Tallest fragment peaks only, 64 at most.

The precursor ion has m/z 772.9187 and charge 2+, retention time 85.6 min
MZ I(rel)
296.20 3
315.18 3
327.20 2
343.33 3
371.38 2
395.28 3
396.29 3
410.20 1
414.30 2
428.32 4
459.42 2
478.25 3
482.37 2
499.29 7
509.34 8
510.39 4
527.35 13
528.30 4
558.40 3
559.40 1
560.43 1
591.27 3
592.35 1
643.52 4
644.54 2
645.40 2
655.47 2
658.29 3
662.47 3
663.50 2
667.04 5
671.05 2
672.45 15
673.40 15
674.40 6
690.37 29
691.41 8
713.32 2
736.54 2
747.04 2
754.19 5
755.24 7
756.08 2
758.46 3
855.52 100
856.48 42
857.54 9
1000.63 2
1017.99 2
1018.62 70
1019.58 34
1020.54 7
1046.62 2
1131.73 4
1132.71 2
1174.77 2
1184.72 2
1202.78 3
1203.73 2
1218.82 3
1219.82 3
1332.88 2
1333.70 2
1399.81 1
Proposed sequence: LVNSLYPDGSK(fo)PVK
Reliability: 85%
Other contenders: nothing close
Error: -1.1 ppm
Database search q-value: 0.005
Species: Homo sapiens
Explained peaks: 327.20 is b3; 343.33 is y3; 414.30 is b4; 428.32 is y8++; 509.34 is b5-H2O; 527.35 is b5; 528.30 is b5 isotope; 643.52 is y6; 644.54 is y6 isotope; 662.47 is a6; 667.04 is y12++; 672.45 is b6-H2O; 690.37 is b6; 691.41 is b6 isotope; 758.46 is y7; 855.52 is y8; 856.48 is y8 isotope; 1000.63 is y9-H2O; 1018.62 is y9; 1019.58 is y9 isotope; 1046.62 is b10; 1131.73 is y10; 1132.71 is y10 isotope; 1174.77 is a11; 1202.78 is b11; 1203.73 is b11 isotope; 1218.82 is y11; 1219.82 is y11 isotope

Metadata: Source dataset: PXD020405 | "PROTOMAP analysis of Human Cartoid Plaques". The specimen is from Homo sapiens. Sample conditions: material: carotid atherosclerotic plaque tissue; clinical group: carotid atherosclerosis; method: SDS-PAGE in-gel tryptic digest, label-free LC-MS/MS; fraction: gel band 20. Proteolysis: trypsin. Ions fragmented via CID. Low-resolution MS/MS; allow 0.5 m/z on fragment masses.